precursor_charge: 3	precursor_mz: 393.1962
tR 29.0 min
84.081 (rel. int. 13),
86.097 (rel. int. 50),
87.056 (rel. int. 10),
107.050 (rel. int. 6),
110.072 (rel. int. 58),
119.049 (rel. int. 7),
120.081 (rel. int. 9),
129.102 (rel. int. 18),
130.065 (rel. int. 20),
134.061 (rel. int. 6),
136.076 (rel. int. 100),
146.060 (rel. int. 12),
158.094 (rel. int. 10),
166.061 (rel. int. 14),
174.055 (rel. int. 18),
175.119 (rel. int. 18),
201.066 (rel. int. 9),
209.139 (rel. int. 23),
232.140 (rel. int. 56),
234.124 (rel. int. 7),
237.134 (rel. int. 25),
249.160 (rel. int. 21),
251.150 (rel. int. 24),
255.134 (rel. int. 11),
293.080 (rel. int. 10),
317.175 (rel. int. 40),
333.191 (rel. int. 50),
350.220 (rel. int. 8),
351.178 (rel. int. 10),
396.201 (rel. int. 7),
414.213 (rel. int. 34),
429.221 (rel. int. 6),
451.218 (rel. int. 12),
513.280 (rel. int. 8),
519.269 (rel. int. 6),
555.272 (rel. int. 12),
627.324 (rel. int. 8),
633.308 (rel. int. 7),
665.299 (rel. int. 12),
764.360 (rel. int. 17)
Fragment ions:
* 175.119 = y1 +R
* 232.140 = y2 +G
* 333.191 = y3 +T
* 665.299 = y5 +NW(diox)
* 764.360 = y6 +V
* 451.218 = y7++ +H
* 414.213 = b3 +YIH
* 513.280 = b4 +V
* 627.324 = b5 +N
* 158.094 = y1-NH3
* 396.201 = b3-H2O
* 249.160 = a2
* 209.139 = internal HV-CO
* 237.134 = internal HV
* 251.150 = internal IH
* 350.220 = internal IHV
* 351.178 = internal HVN
* 86.097 = imm. L/I
* 87.056 = imm. N
* 110.072 = imm. H
* 136.076 = imm. Y
First choice: YIHVNW(diox)TGR
Confidence: fairly confident
Chemical formula: C53H76N16O15 | Calculated monoisotopic mass: 1176.5676 Da | Source protein: 6-phosphogluconate dehydrogenase, decarboxylating (SMACR_02832, A0A8S9A005) | Position in protein: 473-481 | Taxon: Sordaria macrospora | Order not fixed by the main ion series: Y1-I2

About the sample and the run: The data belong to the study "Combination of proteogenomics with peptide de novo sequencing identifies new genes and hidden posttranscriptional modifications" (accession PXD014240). The biological source of the sample is Sordaria macrospora. The sample: strain: R19027 (wild type); genotype: wild type; genome: PRJNA391581; material: mycelium; time: 7 days; medium: BMM liquid medium; method: trypsin digestion, pH 8. The proteins were cleaved with trypsin.